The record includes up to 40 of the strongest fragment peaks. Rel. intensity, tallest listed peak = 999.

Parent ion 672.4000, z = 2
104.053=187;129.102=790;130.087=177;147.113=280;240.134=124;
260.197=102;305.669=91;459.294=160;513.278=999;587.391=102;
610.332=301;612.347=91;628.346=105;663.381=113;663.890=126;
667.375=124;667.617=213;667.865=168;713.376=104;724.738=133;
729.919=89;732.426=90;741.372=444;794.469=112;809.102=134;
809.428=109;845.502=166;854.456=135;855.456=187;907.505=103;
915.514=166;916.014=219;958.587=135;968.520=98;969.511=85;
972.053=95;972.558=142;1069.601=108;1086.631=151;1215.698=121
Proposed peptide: KEQLIDQLTKK
P(correct): 0.99
Elemental formula: C59H106N16O19 | Calculated mass: 1342.7820 Da | Explained intensity: 35% | Species: Akkermansia muciniphila | Observed mass: 1342.785 Da | Order not shown by the fragments: D6-Q7, L8-T9
Assigned peaks: 129.102 -> y1-H2O | 147.113 -> y1 | 855.456 -> b7 | 130.087 -> y1-NH3 | 845.502 -> y7 | 1086.631 -> y9 | 958.587 -> y8 | 663.890 -> prec-NH3++ | 240.134 -> b2-H2O | 1215.698 -> y10 | 663.381 -> prec-H2O++ | 1069.601 -> b9 | 732.426 -> y6

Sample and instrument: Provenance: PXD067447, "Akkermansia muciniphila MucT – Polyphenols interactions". Sample organism: Akkermansia muciniphila ATCC BAA-835. Conditions of this sample: strain: MucT (ATCC BAA-835); material: cells; medium: basal medium; treatment: vehicle control; time: 12 h. Proteolysis: trypsin. Tandem mass spectra were obtained on Orbitrap Exploris 480 by means of HCD fragmentation.